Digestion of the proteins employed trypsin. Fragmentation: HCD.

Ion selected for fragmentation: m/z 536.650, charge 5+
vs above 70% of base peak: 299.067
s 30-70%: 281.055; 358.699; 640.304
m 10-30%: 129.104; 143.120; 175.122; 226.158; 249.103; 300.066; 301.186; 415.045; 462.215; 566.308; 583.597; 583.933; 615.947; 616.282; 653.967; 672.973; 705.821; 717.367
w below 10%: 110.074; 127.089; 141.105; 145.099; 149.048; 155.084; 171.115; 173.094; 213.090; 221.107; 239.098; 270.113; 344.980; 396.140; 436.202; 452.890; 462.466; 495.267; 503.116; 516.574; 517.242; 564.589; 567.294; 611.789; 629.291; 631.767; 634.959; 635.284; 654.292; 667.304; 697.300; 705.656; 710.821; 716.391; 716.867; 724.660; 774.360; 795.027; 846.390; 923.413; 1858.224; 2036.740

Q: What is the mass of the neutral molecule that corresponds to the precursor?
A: Take the m/z, subtract 1.00728, multiply what remains by 5, and you get 2678.214 Da.

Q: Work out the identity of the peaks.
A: y1 +R at 175.122 | y5++ at 301.186 | y6 +D at 716.391 | y6++ at 358.699 | y11++ at 611.789 | y12++ +G at 640.304 | y13++ +M at 705.821 | y14++ +H at 774.360 | y14+++ at 516.574 | y16++ +GS at 846.390 | y16+++ at 564.589 | y17+++ +G at 583.597 | y18++ +P at 923.413 | y18+++ at 615.947 | y19+++ +G at 634.959 | y20+++ +G at 653.967 | y21+++ +G at 672.973 | y25+++ at 795.027 | b6 at 566.308 | y8-NH3++ at 436.202 | y9-H2O++ at 517.242 | y13-NH3++ at 697.300 | a2 at 141.105 | internal-GP-CO at 127.089 | internal-GP at 155.084 | internal-PD at 213.090 | internal-PK at 226.158 | internal-PDG at 270.113 | H immonium at 110.074 | y17+++ M+1 at 583.933 | y18+++ M+1 at 616.282

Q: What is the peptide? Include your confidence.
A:
* APKPDGPGGGPGGSHMGGNYGDDRRGGR 99%

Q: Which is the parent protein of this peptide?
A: RNA-binding protein FUS (FUS, P35637), residues 449 to 476.

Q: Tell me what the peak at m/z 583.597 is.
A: Assignment for m/z 583.597: y17+++, i.e. the last 17 residues (GGSHMGGNYGDDRRGGR), charge 3+.